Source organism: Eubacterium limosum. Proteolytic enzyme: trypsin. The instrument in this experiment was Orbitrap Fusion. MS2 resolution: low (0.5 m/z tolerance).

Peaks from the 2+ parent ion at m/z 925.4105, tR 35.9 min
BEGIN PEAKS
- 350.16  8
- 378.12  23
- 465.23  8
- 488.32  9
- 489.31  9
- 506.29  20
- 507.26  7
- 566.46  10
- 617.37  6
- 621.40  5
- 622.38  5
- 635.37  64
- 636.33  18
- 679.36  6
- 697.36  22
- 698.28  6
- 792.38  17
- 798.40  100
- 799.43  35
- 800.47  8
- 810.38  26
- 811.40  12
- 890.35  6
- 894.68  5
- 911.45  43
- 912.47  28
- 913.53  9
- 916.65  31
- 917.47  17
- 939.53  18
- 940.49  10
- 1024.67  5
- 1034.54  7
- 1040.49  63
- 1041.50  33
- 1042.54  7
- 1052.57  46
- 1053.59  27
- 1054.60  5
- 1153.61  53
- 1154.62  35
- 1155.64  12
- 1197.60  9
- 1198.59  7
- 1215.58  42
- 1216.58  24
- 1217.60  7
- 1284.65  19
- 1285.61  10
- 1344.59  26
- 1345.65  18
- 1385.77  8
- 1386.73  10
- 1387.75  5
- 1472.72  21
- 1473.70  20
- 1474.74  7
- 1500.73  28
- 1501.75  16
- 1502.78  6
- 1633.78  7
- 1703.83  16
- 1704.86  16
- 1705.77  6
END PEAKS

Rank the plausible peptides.
  YWDTMLELYEQC(+57.02)AK [0.99]

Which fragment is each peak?
ion	m/z
b2	350.16
y3	378.12
b3	465.23
y4-H2O	488.32
y4-NH3	489.31
y4	506.29
y4 isotope	507.26
b4	566.46
y5-H2O	617.37
y5	635.37
y5 isotope	636.33
b5-H2O	679.36
b5	697.36
b5 isotope	698.28
b6-H2O	792.38
y6	798.40
y6 isotope	799.43
b6	810.38
b6 isotope	811.40
y7	911.45
y7 isotope	912.47
precursor-H2O++	916.65
b7	939.53
b7 isotope	940.49
a8	1024.67
b8-H2O	1034.54
y8	1040.49
y8 isotope	1041.50
b8	1052.57
b8 isotope	1053.59
y9	1153.61
y9 isotope	1154.62
b9-H2O	1197.60
b9	1215.58
b9 isotope	1216.58
y10	1284.65
y10 isotope	1285.61
b10	1344.59
b10 isotope	1345.65
y11	1385.77
b11	1472.72
b11 isotope	1473.70
y12	1500.73
y12 isotope	1501.75
b13	1703.83
b13 isotope	1704.86

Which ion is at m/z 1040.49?
The peak at m/z 1040.49 is y8: the last 8 residues (ELYEQCAK), charge 1+.

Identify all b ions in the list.
b2, b3, b4, b5, b6, b7, b8, b9, b10, b11 and b13.